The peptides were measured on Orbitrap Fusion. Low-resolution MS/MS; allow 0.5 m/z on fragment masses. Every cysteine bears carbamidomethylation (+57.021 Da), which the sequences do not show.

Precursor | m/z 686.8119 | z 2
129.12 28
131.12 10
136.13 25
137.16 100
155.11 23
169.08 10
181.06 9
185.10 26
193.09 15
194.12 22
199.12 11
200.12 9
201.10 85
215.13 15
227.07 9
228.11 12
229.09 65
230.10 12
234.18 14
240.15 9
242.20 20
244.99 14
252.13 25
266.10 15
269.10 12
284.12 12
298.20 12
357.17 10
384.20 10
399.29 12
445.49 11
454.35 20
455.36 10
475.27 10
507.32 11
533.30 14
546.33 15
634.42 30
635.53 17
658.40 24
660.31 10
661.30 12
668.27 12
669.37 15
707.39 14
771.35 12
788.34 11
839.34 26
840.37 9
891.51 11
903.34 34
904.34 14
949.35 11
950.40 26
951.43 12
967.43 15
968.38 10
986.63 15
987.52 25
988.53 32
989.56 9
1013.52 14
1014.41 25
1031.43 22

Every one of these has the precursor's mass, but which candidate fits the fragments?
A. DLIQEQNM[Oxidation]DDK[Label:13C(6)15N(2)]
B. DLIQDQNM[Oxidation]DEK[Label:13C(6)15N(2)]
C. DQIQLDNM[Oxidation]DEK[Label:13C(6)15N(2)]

B

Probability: 99%
Ion assignments: 155.11 is y1, 284.12 is y2, 399.29 is y3, 546.33 is y4, 660.31 is y5, 788.34 is y6, 903.34 is y7, 1031.43 is y8, 229.09 is b2, 137.16 is y1-H2O, 266.10 is y2-H2O, 1014.41 is y8-NH3, 201.10 is a2, 904.34 is y7 isotope